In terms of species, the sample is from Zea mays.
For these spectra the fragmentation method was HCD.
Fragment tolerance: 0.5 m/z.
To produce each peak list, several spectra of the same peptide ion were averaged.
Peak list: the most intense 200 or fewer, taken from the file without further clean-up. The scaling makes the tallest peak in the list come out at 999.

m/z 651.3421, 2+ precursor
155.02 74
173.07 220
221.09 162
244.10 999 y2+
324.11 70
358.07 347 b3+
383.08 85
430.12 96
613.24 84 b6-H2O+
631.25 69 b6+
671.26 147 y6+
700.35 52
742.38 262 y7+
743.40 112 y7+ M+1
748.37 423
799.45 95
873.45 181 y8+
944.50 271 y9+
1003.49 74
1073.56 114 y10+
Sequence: DLEAMANLSIPK 99%
PTMs: none | Calculated mass: 1300.6697 Da | Residues the ladder does not order: D1-L2, N7-I10, P11-K12